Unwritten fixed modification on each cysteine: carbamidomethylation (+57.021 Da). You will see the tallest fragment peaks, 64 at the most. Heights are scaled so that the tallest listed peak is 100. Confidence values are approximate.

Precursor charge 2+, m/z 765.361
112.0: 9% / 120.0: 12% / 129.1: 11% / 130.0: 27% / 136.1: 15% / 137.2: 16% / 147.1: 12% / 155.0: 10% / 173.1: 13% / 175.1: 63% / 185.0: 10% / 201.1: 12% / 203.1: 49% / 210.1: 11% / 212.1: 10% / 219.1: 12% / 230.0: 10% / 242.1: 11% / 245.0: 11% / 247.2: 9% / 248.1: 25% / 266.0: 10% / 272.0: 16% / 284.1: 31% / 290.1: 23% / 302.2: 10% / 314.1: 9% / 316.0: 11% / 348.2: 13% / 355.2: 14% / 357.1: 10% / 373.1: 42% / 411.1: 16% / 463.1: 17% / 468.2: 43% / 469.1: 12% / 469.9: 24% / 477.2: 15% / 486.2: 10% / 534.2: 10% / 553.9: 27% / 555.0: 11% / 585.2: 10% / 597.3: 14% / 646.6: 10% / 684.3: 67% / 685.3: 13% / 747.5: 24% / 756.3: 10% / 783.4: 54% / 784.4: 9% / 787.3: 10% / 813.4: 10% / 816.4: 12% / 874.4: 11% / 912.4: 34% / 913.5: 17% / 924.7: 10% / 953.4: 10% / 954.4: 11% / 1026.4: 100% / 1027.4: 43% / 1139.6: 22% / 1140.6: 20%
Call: MASTLNEVSEGYTK - confident, 99%
Share of listed intensity explained: 62%; Bond coverage: 12 of 13; Neutral mass: 1528.707 Da
Marked peaks: {"129.1": "y(1)-H2O+", "130.0": "y(1)-NH3+", "136.1": "imm Y", "147.1": "y(1)+", "175.1": "a(2)+", "185.0": "b(2)-H2O+", "203.1": "b(2)+", "248.1": "y(2)+", "272.0": "b(3)-H2O+", "290.1": "b(3)+", "373.1": "b(4)-H2O+", "411.1": "y(3)+", "468.2": "y(4)+", "469.1": "y(4)+ isotope", "486.2": "b(5)-H2O+", "597.3": "y(5)+", "684.3": "y(6)+", "685.3": "y(6)+ isotope", "756.3": "prec-H2O++", "783.4": "y(7)+", "784.4": "y(7)+ isotope", "912.4": "y(8)+", "913.5": "y(8)+ isotope", "1026.4": "y(9)+", "1027.4": "y(9)+ isotope", "1139.6": "y(10)+", "1140.6": "y(10)+ isotope"}

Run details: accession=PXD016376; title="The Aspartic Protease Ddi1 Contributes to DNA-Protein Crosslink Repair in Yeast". Taxon: Saccharomyces cerevisiae. Chromatin pellets in 8 M urea, reduced/alkylated, Benzonase plus LysC then trypsin digestion, C18 desalting; 50 cm C18 nano-LC (nLC1000) on Orbitrap Fusion, HCD/EThcD fragmentation, ion-trap MS/MS, SILAC quantification. Sample conditions: material: chromatin fraction. Peptides were produced with trypsin as the protease. MS/MS on Orbitrap Fusion, fragmentation by HCD. Expect fragment mass errors of up to 0.5 m/z.